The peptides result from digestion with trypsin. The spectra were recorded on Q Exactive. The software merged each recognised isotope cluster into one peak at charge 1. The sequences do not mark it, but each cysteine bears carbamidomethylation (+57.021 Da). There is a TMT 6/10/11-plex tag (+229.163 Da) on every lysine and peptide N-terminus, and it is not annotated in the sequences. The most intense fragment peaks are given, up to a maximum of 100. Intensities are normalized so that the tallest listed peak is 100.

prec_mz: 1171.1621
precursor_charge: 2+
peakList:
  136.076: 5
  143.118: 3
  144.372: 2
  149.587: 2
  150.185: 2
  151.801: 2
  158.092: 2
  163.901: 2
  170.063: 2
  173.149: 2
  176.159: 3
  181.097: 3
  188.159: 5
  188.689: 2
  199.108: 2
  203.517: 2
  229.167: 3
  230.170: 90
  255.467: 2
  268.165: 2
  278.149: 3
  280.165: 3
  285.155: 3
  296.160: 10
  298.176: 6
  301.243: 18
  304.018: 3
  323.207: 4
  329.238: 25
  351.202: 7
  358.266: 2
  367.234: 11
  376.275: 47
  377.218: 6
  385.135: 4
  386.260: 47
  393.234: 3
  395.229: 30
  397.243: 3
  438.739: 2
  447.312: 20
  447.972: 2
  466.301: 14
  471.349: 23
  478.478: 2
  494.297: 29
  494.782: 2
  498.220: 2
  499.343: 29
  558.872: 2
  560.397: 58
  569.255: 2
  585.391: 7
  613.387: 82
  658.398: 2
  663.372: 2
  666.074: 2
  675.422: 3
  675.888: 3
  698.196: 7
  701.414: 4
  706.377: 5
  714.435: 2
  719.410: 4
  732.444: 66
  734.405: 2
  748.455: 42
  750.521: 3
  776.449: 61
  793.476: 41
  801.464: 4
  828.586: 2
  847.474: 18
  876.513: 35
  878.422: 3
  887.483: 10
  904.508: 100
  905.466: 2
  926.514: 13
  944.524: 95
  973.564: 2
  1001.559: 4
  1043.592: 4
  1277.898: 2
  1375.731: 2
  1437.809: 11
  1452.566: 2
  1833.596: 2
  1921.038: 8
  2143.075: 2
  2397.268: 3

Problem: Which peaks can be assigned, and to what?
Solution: 376.275 [y1 +K] | 447.312 [y2 +A] | 560.397 [y3 +L] | 675.422 [y4 +D] | 732.444 [y5 +G] | 847.474 [y6 +N[Deamidated]] | 944.524 [y7 +P] | 1043.592 [y8 +V] | 1437.809 [y12] | 719.410 [y12++] | 329.238 [b1 +V] | 386.260 [b2 +G] | 499.343 [b3 +I] | 613.387 [b4 +N] | 776.449 [b5 +Y] | 904.508 [b6 +Q] | 1001.559 [b7 +P] | 658.398 [y4-NH3] | 714.435 [y5-H2O] | 926.514 [y7-H2O] | 887.483 [b6-NH3] | 301.243 [a1] | 358.266 [a2] | 471.349 [a3] | 585.391 [a4] | 748.455 [a5] | 876.513 [a6] | 973.564 [a7] | 181.097 [int. PT-H2O] | 199.108 [int. PT] | 278.149 [int. PPT-H2O] | 280.165 [int. PTV-H2O] | 285.155 [int. GIN] | 296.160 [int. PPT] | 298.176 [int. PTV] | 385.135 [int. PN[Deamidated]GD] | 395.229 [int. PPTV] | 397.243 [int. PTVV] | 494.297 [int. PPTVV] | 498.220 [int. PN[Deamidated]GDL] | 569.255 [int. PN[Deamidated]GDLA] | 136.076 [Y immonium] | 230.170 [intact tag]

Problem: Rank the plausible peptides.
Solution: VGINYQPPTVVPN[Deamidated]GDLAK
Reliability: 0.99

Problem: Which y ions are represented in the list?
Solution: y1, y2, y3, y4, y5, y6, y7, y8 and y12.

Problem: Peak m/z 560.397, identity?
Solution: Ion: y3. m/z: 560.397. Corresponds to the last 3 residues (LAK), charge 1+.